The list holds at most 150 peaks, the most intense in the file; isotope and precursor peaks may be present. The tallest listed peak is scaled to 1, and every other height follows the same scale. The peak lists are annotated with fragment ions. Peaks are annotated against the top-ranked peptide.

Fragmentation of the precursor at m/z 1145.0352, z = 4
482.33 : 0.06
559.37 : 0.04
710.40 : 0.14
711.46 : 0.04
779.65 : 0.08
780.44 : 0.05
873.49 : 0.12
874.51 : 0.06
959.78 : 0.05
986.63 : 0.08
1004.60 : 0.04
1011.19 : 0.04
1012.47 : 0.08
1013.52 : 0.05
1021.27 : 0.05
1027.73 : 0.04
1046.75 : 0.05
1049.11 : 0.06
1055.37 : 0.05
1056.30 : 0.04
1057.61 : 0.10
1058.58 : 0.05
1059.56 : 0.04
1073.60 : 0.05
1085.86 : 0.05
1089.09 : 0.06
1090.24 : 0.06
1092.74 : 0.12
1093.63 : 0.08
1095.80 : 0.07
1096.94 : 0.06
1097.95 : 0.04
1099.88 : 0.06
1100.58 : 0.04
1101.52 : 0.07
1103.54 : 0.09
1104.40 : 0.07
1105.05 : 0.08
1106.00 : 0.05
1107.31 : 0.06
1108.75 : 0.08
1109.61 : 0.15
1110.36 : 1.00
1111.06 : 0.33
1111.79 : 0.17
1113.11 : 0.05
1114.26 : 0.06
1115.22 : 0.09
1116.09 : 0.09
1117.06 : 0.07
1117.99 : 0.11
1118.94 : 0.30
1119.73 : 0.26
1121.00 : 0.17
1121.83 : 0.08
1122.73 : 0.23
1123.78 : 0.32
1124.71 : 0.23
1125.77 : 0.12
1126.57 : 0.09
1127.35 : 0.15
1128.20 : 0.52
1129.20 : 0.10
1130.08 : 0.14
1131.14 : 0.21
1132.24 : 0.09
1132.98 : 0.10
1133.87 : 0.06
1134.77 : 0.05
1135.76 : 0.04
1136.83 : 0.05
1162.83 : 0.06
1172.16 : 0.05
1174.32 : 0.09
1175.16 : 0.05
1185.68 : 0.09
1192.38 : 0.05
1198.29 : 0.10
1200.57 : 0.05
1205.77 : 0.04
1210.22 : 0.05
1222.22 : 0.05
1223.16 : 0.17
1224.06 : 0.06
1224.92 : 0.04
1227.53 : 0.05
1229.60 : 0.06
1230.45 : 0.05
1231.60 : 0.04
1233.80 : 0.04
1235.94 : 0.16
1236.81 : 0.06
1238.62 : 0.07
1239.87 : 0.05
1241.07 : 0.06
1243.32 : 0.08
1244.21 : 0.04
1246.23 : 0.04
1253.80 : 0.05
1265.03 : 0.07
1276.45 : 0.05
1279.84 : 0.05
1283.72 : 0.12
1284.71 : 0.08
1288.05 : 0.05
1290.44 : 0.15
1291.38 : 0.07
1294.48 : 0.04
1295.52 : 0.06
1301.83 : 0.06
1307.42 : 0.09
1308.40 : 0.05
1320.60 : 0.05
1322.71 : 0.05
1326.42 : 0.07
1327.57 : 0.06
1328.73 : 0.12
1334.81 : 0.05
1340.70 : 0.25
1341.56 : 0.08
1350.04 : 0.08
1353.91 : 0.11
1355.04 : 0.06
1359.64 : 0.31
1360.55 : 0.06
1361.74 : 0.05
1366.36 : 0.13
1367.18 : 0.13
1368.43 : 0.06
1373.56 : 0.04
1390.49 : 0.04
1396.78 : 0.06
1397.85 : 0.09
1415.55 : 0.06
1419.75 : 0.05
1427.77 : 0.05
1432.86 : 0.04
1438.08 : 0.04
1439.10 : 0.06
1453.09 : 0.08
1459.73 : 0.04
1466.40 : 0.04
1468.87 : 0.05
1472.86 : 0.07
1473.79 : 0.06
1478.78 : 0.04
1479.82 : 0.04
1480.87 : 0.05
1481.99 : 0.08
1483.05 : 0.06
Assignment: no confident match
Measured neutral mass: 4576.112 Da

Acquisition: The sample was obtained from Mus musculus. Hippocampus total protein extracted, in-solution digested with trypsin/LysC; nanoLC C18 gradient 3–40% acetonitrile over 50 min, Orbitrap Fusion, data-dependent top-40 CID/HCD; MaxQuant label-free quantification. Digestion of the proteins employed trypsin. Mass spectrometer Orbitrap Fusion ETD, fragmentation CID. MS2 resolution: low (0.5 m/z tolerance).